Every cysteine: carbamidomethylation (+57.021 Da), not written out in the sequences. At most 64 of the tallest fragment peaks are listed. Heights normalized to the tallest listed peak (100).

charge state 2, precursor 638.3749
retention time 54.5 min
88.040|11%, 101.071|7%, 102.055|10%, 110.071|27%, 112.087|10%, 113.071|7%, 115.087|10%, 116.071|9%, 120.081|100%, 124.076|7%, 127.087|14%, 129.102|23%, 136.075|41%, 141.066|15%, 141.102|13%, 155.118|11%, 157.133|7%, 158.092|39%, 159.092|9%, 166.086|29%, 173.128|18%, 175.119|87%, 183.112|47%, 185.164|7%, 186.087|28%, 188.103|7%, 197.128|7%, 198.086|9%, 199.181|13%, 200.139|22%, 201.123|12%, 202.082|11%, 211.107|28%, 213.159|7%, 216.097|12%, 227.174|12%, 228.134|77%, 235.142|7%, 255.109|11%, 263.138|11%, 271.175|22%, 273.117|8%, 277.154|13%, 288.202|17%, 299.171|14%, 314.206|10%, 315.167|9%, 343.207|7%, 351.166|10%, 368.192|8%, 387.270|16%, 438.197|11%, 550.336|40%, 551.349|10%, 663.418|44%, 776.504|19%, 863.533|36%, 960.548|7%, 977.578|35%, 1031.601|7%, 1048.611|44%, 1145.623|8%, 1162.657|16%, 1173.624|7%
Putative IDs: {"INANSLLYVIR": "very high, 99%"}
Calculated mass: 1274.7347 Da | Precursor mass error: +0.5 ppm | Share of listed intensity explained: 68% | Bond coverage: 10 of 10 | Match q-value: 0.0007 | Neutral mass: 1274.735 Da | Cleavage: one end was not made by the enzyme | Order not fixed by the main ion series: none
Annotated peaks:
ion	m/z
imm. R-NH3	112.087
imm. Y	136.075
y_1-NH3+	158.092
internal SL-CO	173.128
y_1+	175.119
internal SL-H2O	183.112
internal VI-CO	185.164
internal NA	186.087
internal LL-CO	199.181
a_2+	200.139
internal SL	201.123
internal NS	202.082
b_2-NH3+	211.107
internal VI	213.159
internal LL	227.174
b_2+	228.134
internal YV-CO	235.142
internal ANS-H2O	255.109
internal YV	263.138
a_3+	271.175
internal ANS	273.117
internal LY	277.154
y_2+	288.202
b_3+	299.171
internal SLL	314.206
internal NSL	315.167
y_3+	387.270
y_4+	550.336
y_5+	663.418
y_6+	776.504
y_7+	863.533
y_8-NH3+	960.548
y_8+	977.578
y_9+	1048.611
y_10-NH3+	1145.623
y_10+	1162.657

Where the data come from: Peptides were generated by digestion with trypsin. Peptides were fragmented with HCD.